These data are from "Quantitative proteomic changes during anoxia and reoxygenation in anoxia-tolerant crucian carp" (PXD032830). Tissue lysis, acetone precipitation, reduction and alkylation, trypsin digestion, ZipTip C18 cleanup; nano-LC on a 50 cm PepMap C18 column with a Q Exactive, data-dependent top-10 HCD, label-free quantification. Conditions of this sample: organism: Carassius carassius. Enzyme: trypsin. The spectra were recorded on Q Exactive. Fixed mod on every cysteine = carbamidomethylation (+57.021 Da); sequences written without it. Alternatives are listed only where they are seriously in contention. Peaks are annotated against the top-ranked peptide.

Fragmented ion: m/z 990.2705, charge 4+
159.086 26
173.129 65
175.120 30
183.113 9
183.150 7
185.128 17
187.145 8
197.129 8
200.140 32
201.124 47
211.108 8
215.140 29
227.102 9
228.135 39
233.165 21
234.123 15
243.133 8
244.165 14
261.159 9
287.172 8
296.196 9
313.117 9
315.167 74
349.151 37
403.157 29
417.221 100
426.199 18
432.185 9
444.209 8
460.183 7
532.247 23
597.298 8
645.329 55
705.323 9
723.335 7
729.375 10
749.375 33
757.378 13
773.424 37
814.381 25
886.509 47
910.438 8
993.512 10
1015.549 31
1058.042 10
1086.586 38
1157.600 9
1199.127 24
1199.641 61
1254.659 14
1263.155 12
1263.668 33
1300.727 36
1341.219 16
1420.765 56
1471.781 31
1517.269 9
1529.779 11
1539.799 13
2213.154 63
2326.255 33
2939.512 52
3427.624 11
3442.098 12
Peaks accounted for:
175.120 → y1
417.221 → y3
532.247 → y4
645.329 → y5
773.424 → y6
886.509 → y7
1015.549 → y8
1086.586 → y9
1300.727 → y11
1529.779 → y13
2213.154 → y19
2326.255 → y20
1199.127 → y21²⁺
1263.155 → y22²⁺
1341.219 → y24²⁺
201.124 → b2
315.167 → b3
1254.659 → y22-NH3²⁺
183.113 → b2-H2O
1263.668 → b24-NH3²⁺
173.129 → a2
287.172 → a3
185.128 → int AL
187.145 → int IT-CO
197.129 → int IT-H2O
200.140 → int LN-CO
215.140 → int IT
228.135 → int LN
233.165 → int FI-CO
243.133 → int LE
261.159 → int FI
349.151 → int SNF
444.209 → int NLES
Match: SLNLESNFITGTGVQALVEALRDNDTLAEIKIDNQR (0.90)
PTMs: none | Elemental formula: C169H281N49O60 | Monoisotopic mass: 3957.0443 Da | Precursor error: +2.2 ppm | Bonds covered: 17 of 35 | Neutral mass: 3957.053 Da